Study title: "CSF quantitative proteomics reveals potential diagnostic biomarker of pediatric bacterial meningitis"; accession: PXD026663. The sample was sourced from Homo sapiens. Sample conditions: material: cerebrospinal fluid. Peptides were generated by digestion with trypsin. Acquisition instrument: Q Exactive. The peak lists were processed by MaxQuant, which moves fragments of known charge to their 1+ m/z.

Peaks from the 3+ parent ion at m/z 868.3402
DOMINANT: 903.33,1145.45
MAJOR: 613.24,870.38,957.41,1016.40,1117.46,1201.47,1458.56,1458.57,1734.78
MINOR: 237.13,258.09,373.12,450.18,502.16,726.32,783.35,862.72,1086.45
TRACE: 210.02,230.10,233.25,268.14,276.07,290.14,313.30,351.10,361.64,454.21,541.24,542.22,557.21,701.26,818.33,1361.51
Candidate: (pyro)-QRGESC(cam)SDLEPC(cam)DESSGLYC(cam)DR [confident]
Bond coverage: 17 of 21
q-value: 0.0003
Protein: CCN family member 3 (CCN3, P48745)
Residues: 70-91
Protein's organism: Homo sapiens
Observed mass: 2601.999 Da
Peak assignments:
1145.45	b10
903.33	b8
1458.57	y12
957.41	y8
1117.46	a10
1016.40	b9
870.38	y7
613.24	y4
1201.47	y10
783.35	y6
373.12	int. PC(cam)D
258.09	int. PC(cam)
502.16	int. EPC(cam)D
450.18	y3
726.32	y5
1086.45	y9
230.10	int. PC(cam)-CO
454.21	b4
1361.51	y11
541.24	b5
290.14	y2
276.07	int. C(cam)D
701.26	b6
268.14	b2